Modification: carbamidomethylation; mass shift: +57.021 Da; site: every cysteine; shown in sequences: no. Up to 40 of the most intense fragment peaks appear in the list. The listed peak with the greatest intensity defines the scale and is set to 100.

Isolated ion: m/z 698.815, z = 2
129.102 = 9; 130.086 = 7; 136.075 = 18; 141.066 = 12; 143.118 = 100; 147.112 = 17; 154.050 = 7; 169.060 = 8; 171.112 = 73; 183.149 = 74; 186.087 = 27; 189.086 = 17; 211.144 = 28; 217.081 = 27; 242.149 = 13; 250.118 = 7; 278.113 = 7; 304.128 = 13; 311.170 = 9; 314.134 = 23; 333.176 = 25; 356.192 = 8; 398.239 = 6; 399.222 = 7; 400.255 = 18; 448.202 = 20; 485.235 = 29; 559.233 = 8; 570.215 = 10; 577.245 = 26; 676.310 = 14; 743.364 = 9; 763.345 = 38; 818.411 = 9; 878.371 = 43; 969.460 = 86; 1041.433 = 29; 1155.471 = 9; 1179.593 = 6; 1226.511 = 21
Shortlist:
1. AVANYDSVEDGEK: near certain
Mods: none
Elemental formula: C58H89N15O25
Calculated mass: 1395.6154 Da
Share of listed intensity explained: 56%
Backbone bonds with an ion: 10 of 12
Source protein: Peroxisomal multifunctional enzyme type 2 (HSD17B4, A0A671UV56)
Location: 67-79
Measured neutral mass: 1395.615 Da
Stretches of unproven order: A1-V2, G11-E12
What each peak is: {"a2": 143.118, "b2": 171.112, "y8": 878.371, "y7": 763.345, "y9": 1041.433, "internal-AN": 186.087, "y5": 577.245, "y3": 333.176, "y11": 1226.511, "y4": 448.202, "immonium Y": 136.075, "y1": 147.112, "y6": 676.310, "b3": 242.149, "y10": 1155.471, "y1-H2O": 129.102, "b4": 356.192, "y5-H2O": 559.233, "internal-NY": 278.113, "y1-NH3": 130.086, "internal-NY-CO": 250.118}
Looks chimeric with: SEPIPENNDGPVK, 2+, precursor 698.34. Ions: b2 217.081, b3 314.134, y4 400.255, y7 743.364, y9 969.460, y11 1179.593

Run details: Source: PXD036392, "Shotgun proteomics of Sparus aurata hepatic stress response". Material from Sparus aurata was analysed. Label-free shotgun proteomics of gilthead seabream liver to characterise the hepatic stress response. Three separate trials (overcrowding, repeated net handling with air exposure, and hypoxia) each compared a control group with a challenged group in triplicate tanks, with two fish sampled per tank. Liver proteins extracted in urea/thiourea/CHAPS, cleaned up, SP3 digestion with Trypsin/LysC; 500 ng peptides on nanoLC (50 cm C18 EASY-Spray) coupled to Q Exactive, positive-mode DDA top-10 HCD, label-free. Digested with trypsin. The instrument used was Q Exactive.